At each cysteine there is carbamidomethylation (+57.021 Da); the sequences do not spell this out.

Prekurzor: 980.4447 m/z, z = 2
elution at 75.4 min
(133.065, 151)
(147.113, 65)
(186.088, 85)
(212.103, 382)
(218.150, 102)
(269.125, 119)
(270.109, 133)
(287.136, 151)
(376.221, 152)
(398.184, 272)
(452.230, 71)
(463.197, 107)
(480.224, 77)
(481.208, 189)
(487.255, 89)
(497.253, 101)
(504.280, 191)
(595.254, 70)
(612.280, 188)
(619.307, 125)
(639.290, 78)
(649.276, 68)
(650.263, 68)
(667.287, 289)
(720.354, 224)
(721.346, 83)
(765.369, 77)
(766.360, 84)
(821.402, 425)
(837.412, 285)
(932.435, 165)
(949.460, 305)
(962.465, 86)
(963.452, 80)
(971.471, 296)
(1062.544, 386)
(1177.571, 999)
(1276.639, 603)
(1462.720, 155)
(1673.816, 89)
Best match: SHVAVEDGAPM(+15.99)GPDEYAAK
Posterior probability: 60%
Lower-ranked matches: another sequence or form 40%
Matched peaks: y2 218.150, b10 963.452, y1 147.113
Likely also present: QGTPNWVDLQTTDQSAAK (2+, m/z 980.47): b2 186.088, b3 287.136, y4 376.221, y5 504.280, y6 619.307, y7 720.354, y8 821.402, y9 949.460, y10 1062.544, y11 1177.571, y12 1276.639, y13 1462.720, y15 1673.816

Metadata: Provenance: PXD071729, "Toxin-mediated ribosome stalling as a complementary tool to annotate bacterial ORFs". Sample: Mycobacterium tuberculosis H37Rv. Cleaved with trypsin. Acquisition was done on Orbitrap Eclipse.